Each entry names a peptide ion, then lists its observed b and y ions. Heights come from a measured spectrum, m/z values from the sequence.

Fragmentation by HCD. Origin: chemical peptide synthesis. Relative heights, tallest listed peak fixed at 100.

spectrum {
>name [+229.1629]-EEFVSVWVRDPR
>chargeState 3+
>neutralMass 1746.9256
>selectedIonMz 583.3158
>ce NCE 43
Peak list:
175.119 39 [y1], 272.172 100 [y2], 359.213 5 [b1]
488.255 7 [b2], 635.324 7 [b3], 681.374 5 [b9++]
734.392 5 [b4], 738.888 7 [b10++], 821.424 6 [b5]
920.493 4 [b6]
}

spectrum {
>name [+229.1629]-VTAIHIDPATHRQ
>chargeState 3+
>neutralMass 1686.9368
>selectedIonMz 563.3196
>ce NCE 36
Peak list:
147.076 2 [y1], 303.178 2 [y2], 329.239 3 [b1]
355.191 10 [y6++], 376.237 47 [b5++], 412.704 1 [y7++]
430.286 5 [b2], 432.779 3 [b6++], 440.236 3 [y3]
490.292 38 [b7++], 501.323 44 [b3], 537.776 3 [y9++]
541.284 6 [y4], 612.321 6 [y5], 614.407 100 [b4]
709.374 91 [y6], 751.466 9 [b5], 824.401 18 [y7]
937.485 8 [y8], 979.577 2 [b7], 1074.544 1 [y9]
}

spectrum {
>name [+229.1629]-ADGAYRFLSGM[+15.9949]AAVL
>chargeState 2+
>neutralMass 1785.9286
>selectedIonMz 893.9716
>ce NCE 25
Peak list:
231.170 4 [y2], 301.207 5 [b1], 416.234 32 [b2]
473.256 1 [b3], 505.766 1 [b7++], 544.293 2 [b4]
605.825 2 [b9++], 634.335 1 [b10++], 664.333 1 [y7]
707.356 2 [b5], 707.853 3 [b11++], 743.372 10 [b12++]
743.872 6 [y14++], 778.890 54 [b13++], 828.424 100 [b14++]
863.457 2 [b6], 1123.610 1 [b8], 1210.642 1 [b9]
1371.709 9 [y13], 1486.736 2 [y14], 1556.773 1 [b13]
}

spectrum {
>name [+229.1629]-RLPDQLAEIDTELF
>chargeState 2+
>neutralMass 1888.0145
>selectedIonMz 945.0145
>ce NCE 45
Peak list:
166.086 20 [y1], 386.271 49 [b1], 499.355 11 [b2]
512.311 62 [b7++], 576.832 80 [b8++], 690.888 39 [b10++]
711.435 100 [b4], 839.494 38 [b5], 952.578 11 [b6]
1152.657 38 [b8], 1380.768 11 [b10]
}

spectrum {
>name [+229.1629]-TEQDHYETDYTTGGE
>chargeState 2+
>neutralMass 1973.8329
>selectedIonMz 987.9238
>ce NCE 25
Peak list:
148.060 2 [y1], 205.082 5 [y2], 262.103 9 [y3]
331.218 3 [b1], 363.151 26 [y4], 460.260 6 [b2]
464.199 36 [y5], 566.759 18 [b7++], 588.319 5 [b3]
617.283 14 [b8++], 627.262 29 [y6], 674.796 100 [b9++]
703.346 24 [b4], 756.328 98 [b10++], 806.852 93 [b11++]
840.405 30 [b5], 843.337 15 [y8], 857.376 47 [b12++]
885.886 43 [b13++], 914.397 58 [b14++], 972.379 7 [y9]
1003.468 24 [b6], 1132.511 23 [b7], 1135.443 6 [y10]
1233.558 8 [b8], 1272.501 5 [y11], 1348.585 17 [b9]
1511.649 8 [b10], 1612.696 3 [b11]
}

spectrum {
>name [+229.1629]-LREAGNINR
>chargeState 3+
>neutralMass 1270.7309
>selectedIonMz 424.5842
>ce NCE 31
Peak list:
175.119 62 [y1], 250.181 5 [b2++], 289.162 17 [y2]
314.703 22 [b3++], 350.221 5 [b4++], 378.732 13 [b5++]
402.246 24 [y3], 435.753 100 [b6++], 492.295 21 [b7++]
516.289 18 [y4], 549.317 43 [b8++], 573.310 46 [y5]
644.347 47 [y6], 773.390 12 [y7], 870.500 34 [b6]
983.584 3 [b7]
}